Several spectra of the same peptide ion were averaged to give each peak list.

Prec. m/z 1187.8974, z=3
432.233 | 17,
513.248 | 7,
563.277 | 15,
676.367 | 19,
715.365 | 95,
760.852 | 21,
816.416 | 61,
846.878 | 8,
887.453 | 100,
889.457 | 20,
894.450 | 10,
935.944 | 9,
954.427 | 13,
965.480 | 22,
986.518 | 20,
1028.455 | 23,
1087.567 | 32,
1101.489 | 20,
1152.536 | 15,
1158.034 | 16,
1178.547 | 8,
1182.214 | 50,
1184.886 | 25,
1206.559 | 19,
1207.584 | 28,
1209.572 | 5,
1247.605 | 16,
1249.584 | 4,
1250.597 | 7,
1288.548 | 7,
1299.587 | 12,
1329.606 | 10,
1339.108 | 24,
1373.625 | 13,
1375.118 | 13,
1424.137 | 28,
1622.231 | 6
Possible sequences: {"HTAPGVLSMANAGPN[Deamidated]TN[Deamidated]GSQFFIC[Carbamidomethyl]TVATPWLDGK": "80%", "HTAPGVLSMANAGPNTN[Deamidated]GSQ[Deamidated]FFIC[Carbamidomethyl]TVATPWLDGK": "5%"}
Localization is not certain.
Fragment matches, taking the likeliest candidate:
432.233 y4
563.277 b6
676.367 b7
715.365 y6
760.852 b16^2+
816.416 y7
846.878 b18^2+
887.453 y8
894.450 b9
954.427 b20^2+
965.480 b10
986.518 y9
1087.567 y10
1101.489 b22^2+
1158.034 b23^2+
1182.214 prec-NH3^3+
1206.559 y22^2+
1207.584 b13
1247.605 y11
1288.548 b25^2+
1329.606 b26-NH3^2+
1373.625 b27^2+
1424.137 b28^2+
1622.231 b31^2+

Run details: The biological source of the sample is Zea mays. The method of fragmentation was CID.